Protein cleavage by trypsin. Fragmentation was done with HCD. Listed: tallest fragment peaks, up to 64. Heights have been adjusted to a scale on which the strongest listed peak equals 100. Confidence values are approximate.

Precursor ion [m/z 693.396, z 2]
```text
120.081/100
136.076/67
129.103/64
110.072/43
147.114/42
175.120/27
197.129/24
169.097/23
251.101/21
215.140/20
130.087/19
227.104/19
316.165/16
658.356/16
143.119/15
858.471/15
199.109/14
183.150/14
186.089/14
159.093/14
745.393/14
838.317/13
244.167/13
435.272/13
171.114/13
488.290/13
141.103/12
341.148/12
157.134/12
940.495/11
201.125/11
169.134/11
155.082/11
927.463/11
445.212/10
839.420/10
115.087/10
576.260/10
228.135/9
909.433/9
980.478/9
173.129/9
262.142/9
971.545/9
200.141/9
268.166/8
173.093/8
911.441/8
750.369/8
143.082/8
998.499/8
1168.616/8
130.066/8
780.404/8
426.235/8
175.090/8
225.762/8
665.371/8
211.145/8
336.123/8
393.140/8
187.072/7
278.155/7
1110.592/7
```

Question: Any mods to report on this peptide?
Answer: No modification to report.

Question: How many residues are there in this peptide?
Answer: The peptide has 12 residues.

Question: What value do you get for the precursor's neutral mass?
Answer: In daltons, 1384.777, from (m/z − 1.00728) × 2.

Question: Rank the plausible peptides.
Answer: {"VPAFLISPWIDK": 0.99}

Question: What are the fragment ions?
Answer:
- 120.081: imm. F
- 129.103: y1-H2O
- 130.087: y1-NH3
- 147.114: y1
- 159.093: imm. W
- 169.134: a2
- 197.129: b2
- 262.142: y2
- 268.166: b3
- 316.165: int PAF
- 658.356: y5
- 745.393: y6
- 858.471: y7
- 971.545: y8

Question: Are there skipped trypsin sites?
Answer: Missed cleavages: none.

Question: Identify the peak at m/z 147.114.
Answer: m/z: 147.114 | Ion: y1 | Description: the last residue (K), charge 1+

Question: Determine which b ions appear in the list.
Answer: b2 and b3.